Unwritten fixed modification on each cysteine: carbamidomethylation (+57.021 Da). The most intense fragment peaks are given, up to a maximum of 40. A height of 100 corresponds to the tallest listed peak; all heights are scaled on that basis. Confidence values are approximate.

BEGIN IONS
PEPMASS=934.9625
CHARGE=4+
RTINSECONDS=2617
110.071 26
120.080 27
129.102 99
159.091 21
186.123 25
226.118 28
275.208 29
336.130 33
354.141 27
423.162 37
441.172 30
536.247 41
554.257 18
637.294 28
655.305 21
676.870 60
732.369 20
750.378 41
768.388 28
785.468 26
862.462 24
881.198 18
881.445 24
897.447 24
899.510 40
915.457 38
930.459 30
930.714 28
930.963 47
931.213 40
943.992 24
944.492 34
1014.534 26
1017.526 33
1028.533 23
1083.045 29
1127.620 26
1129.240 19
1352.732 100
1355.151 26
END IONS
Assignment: ESHSITIFIGEDDKMFYGEGKPQLDNPNWLKK
Est. probability: 99%
Formula: C169H254N42O52S
Calculated mass: 3735.8243 Da
Mass error: -0.9 ppm
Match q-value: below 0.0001
Measured neutral mass: 3735.821 Da
Order not shown by the fragments: E1-H3, G10-K14, G18-K21, P22-Q23, P27-L30
Interpreted peaks: 1352.732 is y11, 129.102 is y1-H2O, 676.870 is y11(2+), 930.963 is precursor-NH3(4+) M+1, 536.247 is b5-H2O, 750.378 is b7-H2O, 931.213 is precursor-NH3(4+) M+2, 899.510 is y7, 915.457 is b8, 423.162 is b4-H2O, 944.492 is y16(2+) M+1, 1017.526 is y17(2+), 336.130 is b3-H2O, 930.459 is precursor-H2O(4+), 441.172 is b4, 275.208 is y2, 1083.045 is y18(2+), 226.118 is int. PQ, 930.714 is precursor-NH3(4+), 768.388 is b7, 637.294 is b6-H2O, 120.080 is immonium F, 354.141 is b3, 785.468 is y6, 110.071 is immonium H, 1014.534 is y8, 1127.620 is y9, 1355.151 is y23(2+), 186.123 is int. GK, 943.992 is y16(2+), 897.447 is b8-H2O, 862.462 is y15(2+), 1028.533 is b9, 159.091 is immonium W, 655.305 is b6, 554.257 is b5

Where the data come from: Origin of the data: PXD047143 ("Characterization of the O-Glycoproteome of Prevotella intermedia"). The specimen is from Prevotella intermedia ATCC 25611 = DSM 20706. Sample conditions: strain: ATCC 25611. Protease: trypsin. What were the spectra measured on? Orbitrap Fusion Lumos.